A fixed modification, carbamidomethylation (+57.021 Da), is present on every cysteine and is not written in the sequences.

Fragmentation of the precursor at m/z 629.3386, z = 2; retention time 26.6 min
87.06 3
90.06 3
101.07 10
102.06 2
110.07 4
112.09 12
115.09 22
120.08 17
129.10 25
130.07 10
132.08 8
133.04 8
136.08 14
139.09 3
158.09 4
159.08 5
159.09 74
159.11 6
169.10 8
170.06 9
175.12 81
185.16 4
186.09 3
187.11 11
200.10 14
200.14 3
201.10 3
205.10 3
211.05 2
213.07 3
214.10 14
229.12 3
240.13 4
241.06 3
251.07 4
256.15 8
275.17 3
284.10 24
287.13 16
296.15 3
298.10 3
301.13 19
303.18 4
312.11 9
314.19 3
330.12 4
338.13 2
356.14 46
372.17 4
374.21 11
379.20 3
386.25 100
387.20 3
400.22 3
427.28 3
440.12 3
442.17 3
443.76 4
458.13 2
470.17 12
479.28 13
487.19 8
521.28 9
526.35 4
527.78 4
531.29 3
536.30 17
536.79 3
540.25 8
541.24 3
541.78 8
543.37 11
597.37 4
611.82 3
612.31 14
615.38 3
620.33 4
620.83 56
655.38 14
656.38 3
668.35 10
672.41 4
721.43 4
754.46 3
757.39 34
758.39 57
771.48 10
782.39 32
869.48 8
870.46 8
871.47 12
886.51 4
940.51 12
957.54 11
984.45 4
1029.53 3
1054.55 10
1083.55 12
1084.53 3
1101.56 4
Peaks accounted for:
y6++ 386.25
y1 175.12
Imm-W 159.09
p-NH3++ 620.83
b2-NH3 284.10
b2 301.13
y9++ 536.30
y5-NH3 655.38
y8++ 479.28
Imm-R-NH3 112.09
b9 1083.55
b4-NH3 470.17
y8-NH3 940.51
y4 543.37
y8 957.54
y9-NH3 1054.55
y6 771.48
y7-NH3 869.48
b4 487.19
y7++ 443.76
y1-NH3 158.09
y5 672.41
p-H2O++ 620.33
y4-NH3 526.35
b3 372.17
y7 886.51
y9-NH3++ 527.78
y6-NH3 754.46
y3-NH3 427.28
internal NA 186.09
internal VE 229.12
Imm-N 87.06
y2-NH3 314.19
Imm-E 102.06
Proposed sequence: WNADVEVIRR
Confidence: 99%
Modifications: none
Elemental formula: C55H88N18O16
Mass error: +0.1 ppm
Bonds covered: 7 of 9
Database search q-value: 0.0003
From protein: SGNH/GDSL hydrolase family protein (MXAN_0133, Q1DG08)
Protein positions: 84-93
Organism: Myxococcus xanthus
Order not fixed by the main ion series: V7-R9

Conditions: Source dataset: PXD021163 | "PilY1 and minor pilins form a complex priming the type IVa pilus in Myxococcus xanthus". This sample is of Myxococcus xanthus DK 1622 origin. Conditions of this sample: strain: DK1622 derivative. The protein sample was treated with trypsin for digestion. MS/MS acquired on Q Exactive.